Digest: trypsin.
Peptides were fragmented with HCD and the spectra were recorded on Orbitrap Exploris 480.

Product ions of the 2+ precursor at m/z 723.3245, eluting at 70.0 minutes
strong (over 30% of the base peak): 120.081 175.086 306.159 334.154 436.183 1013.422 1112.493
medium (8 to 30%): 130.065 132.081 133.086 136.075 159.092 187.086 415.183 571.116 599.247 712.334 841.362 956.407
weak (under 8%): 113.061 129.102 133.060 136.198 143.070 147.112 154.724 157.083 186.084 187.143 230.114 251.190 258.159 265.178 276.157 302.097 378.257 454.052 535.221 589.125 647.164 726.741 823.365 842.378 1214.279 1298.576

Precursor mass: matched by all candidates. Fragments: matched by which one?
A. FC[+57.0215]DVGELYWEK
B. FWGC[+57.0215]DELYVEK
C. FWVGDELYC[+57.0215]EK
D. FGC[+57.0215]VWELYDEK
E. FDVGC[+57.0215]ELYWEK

C; FWVGDELYC[+57.0215]EK. Ion matches (b and y): 3 for A, 5 for B, 11 for C, 3 for D and 3 for E.

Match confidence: almost certain, 99%
What each peak is: y9+ (1112.493); a2+ (306.159); y8+ (1013.422); b2+ (334.154); immonium F (120.081); y3+ (436.183); y4+ (599.247); immonium W (159.092); immonium Y (136.075); y6+ (841.362); y5+ (712.334); internal-GDEL (415.183); y7+ (956.407); y1+ (147.112); y10+ (1298.576); y6-H2O+ (823.365); y1-H2O+ (129.102); y2+ (276.157); internal-GDE (302.097)